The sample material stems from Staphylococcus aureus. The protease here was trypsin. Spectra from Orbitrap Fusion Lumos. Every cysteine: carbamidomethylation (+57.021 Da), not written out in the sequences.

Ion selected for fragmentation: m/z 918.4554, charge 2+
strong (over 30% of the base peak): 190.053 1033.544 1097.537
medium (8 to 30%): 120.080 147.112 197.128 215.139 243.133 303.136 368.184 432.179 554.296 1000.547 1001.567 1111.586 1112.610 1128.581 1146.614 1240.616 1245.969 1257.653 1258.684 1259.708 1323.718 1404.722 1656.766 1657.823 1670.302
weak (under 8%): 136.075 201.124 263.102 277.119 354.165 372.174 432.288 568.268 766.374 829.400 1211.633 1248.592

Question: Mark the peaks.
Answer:
mz,ion
147.112,y(1)
1000.547,y(9)
1257.653,y(11)
1404.722,y(12)
190.053,b(1)
303.136,b(2)
432.179,b(3)
1111.586,y(10)-NH3
120.080,immonium F

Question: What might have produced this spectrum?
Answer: {"[Acetyl]-M[Oxidation]LEFEQGFNHLATLK": "99%"}

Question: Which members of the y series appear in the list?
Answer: y1, y9, y11 and y12.

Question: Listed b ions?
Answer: b1, b2 and b3.

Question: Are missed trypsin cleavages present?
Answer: No, none.

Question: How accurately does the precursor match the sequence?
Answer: Error +2.1 ppm vs. calculated m/z 918.4535.